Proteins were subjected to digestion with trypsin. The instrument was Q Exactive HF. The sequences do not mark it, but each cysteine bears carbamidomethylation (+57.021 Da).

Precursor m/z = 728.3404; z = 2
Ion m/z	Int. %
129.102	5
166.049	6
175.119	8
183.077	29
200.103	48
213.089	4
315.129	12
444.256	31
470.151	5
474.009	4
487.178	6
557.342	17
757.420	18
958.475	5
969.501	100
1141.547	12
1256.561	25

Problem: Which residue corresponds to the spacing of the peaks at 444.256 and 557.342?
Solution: The separation is 113.086, consistent with leucine or isoleucine (L/I) at residue mass 113.084.

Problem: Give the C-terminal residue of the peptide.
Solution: R = arginine.

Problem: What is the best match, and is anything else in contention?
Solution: AQDGDPDAELPTAR, near certain, 99%

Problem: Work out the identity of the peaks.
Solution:
ion	m/z
y1	175.119
y4	444.256
y5	557.342
y7	757.420
y9	969.501
y11	1141.547
b2	200.103
b3	315.129
b5	487.178
b2-NH3	183.077
b5-NH3	470.151
int. DP	213.089

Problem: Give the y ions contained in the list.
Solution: y1, y4, y5, y7, y9 and y11.